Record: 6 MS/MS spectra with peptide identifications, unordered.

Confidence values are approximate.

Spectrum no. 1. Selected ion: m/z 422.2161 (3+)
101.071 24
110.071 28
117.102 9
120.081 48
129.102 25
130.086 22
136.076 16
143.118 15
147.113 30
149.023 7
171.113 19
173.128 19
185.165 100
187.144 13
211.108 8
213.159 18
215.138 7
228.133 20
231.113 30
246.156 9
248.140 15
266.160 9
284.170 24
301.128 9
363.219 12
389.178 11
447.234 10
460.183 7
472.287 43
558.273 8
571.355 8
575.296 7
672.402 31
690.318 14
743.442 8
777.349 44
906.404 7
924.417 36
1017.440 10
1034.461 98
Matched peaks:
imm Q: 101.07
imm H: 110.07
imm F: 120.08
y1-H2O: 129.10
y1-NH3: 130.09
imm Y: 136.08
y1: 147.11
a2: 185.17
b2: 213.16
internal VQ: 228.13
y2-H2O: 266.16
y2: 284.17
internal YH: 301.13
y6²⁺: 389.18
y3: 447.23
y4: 575.30
y5: 690.32
y6: 777.35
y7-H2O: 906.40
y7: 924.42
y8-H2O: 1034.46
Top hit: LVQFSDQYHK (very strong, 99%)

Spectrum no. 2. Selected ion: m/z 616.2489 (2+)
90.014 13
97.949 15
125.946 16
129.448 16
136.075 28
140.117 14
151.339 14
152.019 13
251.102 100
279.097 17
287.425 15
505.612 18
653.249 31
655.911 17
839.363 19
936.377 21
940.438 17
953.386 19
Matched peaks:
imm Y: 136.08
a2: 251.10
b2: 279.10
y5: 653.25
y7: 839.36
y8-NH3: 936.38
y8: 953.39
Top hit: DYNSVDM[+15.9949]SER (strong, 90%)

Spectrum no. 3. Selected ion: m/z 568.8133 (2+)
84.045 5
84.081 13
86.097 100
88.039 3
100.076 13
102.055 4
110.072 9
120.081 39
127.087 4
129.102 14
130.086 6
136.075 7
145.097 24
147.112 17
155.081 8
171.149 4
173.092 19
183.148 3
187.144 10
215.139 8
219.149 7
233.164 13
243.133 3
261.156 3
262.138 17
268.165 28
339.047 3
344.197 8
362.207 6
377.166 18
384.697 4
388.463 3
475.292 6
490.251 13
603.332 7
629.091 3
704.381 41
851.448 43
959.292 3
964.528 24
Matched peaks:
imm K-NH3: 84.08
imm L/I: 86.10
imm D: 88.04
imm F: 120.08
y1-H2O: 129.10
y1-NH3: 130.09
a2: 145.10
y1: 147.11
b2-H2O: 155.08
b2: 173.09
internal TL-CO: 187.14
internal TL: 215.14
y2: 262.14
b3-H2O: 268.17
internal TLF-H2O: 344.20
internal TLF: 362.21
y3: 377.17
internal LFTL: 475.29
y4: 490.25
y5: 603.33
y6: 704.38
y7: 851.45
y8: 964.53
Top hit: ATLFTLIDDK (very strong, 99%)

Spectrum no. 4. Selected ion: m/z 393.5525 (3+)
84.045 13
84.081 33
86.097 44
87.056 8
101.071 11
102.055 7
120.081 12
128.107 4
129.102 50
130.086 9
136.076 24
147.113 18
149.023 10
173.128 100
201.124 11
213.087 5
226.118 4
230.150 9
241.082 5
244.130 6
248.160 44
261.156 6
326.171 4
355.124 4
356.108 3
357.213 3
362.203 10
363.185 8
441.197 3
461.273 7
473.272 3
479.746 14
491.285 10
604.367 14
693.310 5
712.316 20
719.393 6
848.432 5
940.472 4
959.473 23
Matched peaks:
imm K-NH3: 84.08
imm L/I: 86.10
imm N: 87.06
y1-H2O: 129.10
y1-NH3: 130.09
imm Y: 136.08
y1: 147.11
b2: 230.15
y2-NH3: 244.13
y2: 261.16
internal PDL: 326.17
y3: 362.20
y4: 461.27
Top hit: TKPDLYVTNK (very strong, 99%)

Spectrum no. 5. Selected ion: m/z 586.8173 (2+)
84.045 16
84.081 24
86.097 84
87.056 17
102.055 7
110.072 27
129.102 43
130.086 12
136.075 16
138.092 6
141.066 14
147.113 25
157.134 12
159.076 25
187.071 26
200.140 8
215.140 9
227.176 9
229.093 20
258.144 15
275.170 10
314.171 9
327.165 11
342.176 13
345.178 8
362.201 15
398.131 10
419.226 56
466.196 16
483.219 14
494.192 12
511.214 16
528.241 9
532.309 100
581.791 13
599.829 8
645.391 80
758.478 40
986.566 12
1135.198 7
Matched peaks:
imm E-H2O: 84.05
imm K-NH3: 84.08
imm L/I: 86.10
imm N: 87.06
imm E: 102.06
y1-H2O: 129.10
y1-NH3: 130.09
y1: 147.11
a2: 159.08
b2: 187.07
internal LI: 227.18
internal NN: 229.09
y2-NH3: 258.14
y2: 275.17
internal NNL: 342.18
y3-NH3: 345.18
y3: 362.20
b4-NH3: 398.13
y4: 419.23
b5-NH3: 511.21
b5: 528.24
y5: 532.31
y6: 645.39
y7: 758.48
y9: 986.57
Top hit: GENNLIIGSQK (very strong, 99%)

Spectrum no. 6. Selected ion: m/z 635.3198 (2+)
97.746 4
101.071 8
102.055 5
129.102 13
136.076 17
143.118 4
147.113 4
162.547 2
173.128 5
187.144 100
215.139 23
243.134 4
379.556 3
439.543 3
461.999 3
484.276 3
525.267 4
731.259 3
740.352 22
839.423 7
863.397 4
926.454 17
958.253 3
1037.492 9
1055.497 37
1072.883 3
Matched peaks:
imm Q: 101.07
imm E: 102.06
y1-H2O: 129.10
imm Y: 136.08
y1: 147.11
a2: 187.14
b2: 215.14
internal LE: 243.13
y4: 525.27
y6: 740.35
y7: 839.42
y8: 926.45
y9-H2O: 1037.49
y9: 1055.50
Top hit: TLESVTNQSYK (very strong, 99%)

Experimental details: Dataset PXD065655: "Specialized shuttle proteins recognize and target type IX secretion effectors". Organism(s): Flavobacterium johnsoniae. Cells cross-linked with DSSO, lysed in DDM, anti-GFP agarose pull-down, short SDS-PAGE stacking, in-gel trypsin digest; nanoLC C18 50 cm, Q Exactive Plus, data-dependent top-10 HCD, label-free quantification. Enzymatic digestion was performed using trypsin. Data were collected on Q Exactive Plus. Fragment m/z values are singly charged equivalents where a charge could be assigned, and as recorded otherwise.